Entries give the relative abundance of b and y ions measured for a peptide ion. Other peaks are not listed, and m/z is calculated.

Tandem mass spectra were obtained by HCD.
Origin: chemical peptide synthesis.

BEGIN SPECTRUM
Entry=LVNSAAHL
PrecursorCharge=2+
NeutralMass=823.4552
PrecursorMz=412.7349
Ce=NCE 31
mass/charge I(rel) ion
213.160 24 b2
269.161 100 y2
340.198 25 y3
411.235 10 y4
498.267 21 y5
612.310 67 y6
711.378 15 y7
END SPECTRUM

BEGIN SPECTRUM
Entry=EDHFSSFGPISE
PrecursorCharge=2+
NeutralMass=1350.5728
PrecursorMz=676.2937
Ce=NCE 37
mass/charge I(rel) ion
148.060 76 y1
235.092 100 y2
382.136 45 b3
445.229 5 y4
502.709 4 b9^2+
529.204 20 b4
616.236 19 b5
703.268 15 b6
850.337 7 b7
907.358 61 b8
1004.411 4 b9
END SPECTRUM

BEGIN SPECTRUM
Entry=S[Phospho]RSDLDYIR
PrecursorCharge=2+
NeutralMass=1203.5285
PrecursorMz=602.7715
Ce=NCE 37
mass/charge I(rel) ion
175.119 69 y1
288.203 7 y2
451.266 100 y3
519.272 55 y8^2+
566.293 20 y4
679.377 47 y5
754.277 3 b6
794.404 15 y6
881.436 46 y7
END SPECTRUM

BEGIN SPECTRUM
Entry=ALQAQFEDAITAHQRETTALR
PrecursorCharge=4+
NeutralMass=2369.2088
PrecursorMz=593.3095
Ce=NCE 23
mass/charge I(rel) ion
185.128 36 b2
313.187 24 b3
384.224 9 b4
428.565 4 y11^3+
466.260 3 y12^3+
487.773 4 y8^2+
489.939 5 y13^3+
512.283 4 b5
528.281 8 y14^3+
556.302 8 y9^2+
571.296 19 y15^3+
591.821 8 y10^2+
620.318 45 y16^3+
642.344 26 y11^2+
659.351 1 b6
663.005 27 y17^3+
686.684 100 y18^3+
698.886 9 y12^2+
729.370 69 y19^3+
734.405 8 y13^2+
791.918 16 y14^2+
856.440 14 y15^2+
903.421 1 b8
929.974 24 y16^2+
974.458 1 b9
994.003 5 y17^2+
END SPECTRUM

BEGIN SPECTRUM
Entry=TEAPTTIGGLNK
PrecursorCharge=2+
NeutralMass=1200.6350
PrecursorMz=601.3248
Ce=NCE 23
mass/charge I(rel) ion
147.113 2 y1
231.098 100 b2
261.156 3 y2
302.135 72 b3
399.187 2 b4
431.261 3 y4
450.761 76 y9^2+
486.280 84 y10^2+
488.283 20 y5
500.235 2 b5
550.801 2 y11^2+
702.414 7 y7
714.367 4 b7
803.462 7 y8
900.515 94 y9
971.552 53 y10
END SPECTRUM